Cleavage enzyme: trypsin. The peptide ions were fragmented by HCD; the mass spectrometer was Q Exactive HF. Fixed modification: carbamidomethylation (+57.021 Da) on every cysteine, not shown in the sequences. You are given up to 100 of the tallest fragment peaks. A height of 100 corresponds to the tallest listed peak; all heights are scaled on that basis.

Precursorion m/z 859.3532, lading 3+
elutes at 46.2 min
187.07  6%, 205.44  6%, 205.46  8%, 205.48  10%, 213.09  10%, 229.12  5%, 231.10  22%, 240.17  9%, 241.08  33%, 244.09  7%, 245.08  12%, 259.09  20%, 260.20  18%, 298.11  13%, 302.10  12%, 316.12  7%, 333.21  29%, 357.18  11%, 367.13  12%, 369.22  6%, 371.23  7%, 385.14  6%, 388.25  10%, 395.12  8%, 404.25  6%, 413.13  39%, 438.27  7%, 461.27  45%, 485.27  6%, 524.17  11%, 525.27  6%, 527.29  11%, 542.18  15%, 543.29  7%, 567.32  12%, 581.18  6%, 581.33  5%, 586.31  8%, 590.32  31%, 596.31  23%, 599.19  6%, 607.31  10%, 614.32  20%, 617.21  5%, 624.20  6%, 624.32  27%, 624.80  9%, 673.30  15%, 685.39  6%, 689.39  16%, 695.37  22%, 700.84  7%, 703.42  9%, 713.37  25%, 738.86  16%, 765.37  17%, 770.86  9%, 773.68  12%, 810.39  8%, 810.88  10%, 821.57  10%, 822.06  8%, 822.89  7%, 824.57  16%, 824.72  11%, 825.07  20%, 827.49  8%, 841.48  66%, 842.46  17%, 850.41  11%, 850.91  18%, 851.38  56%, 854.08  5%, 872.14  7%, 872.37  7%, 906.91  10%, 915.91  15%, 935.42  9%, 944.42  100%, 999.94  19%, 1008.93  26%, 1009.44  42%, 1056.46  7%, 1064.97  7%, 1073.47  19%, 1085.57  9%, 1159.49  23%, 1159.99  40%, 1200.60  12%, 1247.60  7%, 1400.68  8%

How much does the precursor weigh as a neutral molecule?
2575.038 Da. Working: subtract the proton mass 1.00728 from the m/z, then multiply by 3.

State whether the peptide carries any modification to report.
Negative.

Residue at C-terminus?
Lysine (K).

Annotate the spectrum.
260.20: y2 +LK, 827.49: y7, 1085.57: y9 +EE, 543.29: y9^2+, 1200.60: y10 +D, 1400.68: y12 +AE, 700.84: y12^2+, 765.37: y13^2+ +E, 822.89: y14^2+ +D, 851.38: y15^2+ +G, 915.91: y16^2+ +E, 944.42: y17^2+ +G, 1008.93: y18^2+ +E, 1073.47: y19^2+ +E, 1159.49: y21^2+ +GD, 259.09: b2 +EE, 316.12: b3 +G, 371.23: y3-H2O, 906.91: y16-H2O^2+, 935.42: y17-H2O^2+, 999.94: y18-H2O^2+, 1064.97: y19-NH3^2+, 241.08: b2-H2O, 298.11: b3-H2O, 413.13: b4-H2O, 542.18: b5-H2O, 231.10: a2, 302.10: internal EGD, 1009.44: y18^2+ isotope, 1159.99: y21^2+ isotope

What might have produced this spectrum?
EEGDEEGEGDEAEDEEQRGPELK
P(correct): 99%
Competing matches: -

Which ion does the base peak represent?
Assignment for m/z 944.42: y17^2+, i.e. the last 17 residues (GEGDEAEDEEQRGPELK), charge 2+.

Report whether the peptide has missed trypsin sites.
The chain stayed uncut after R18, which makes 1.

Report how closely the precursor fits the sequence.
Expected m/z 859.3512; deviation +2.3 ppm.

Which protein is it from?
Transcription elongation factor SPT6 (SUPT6H, Q7KZ85), residues 494 to 516.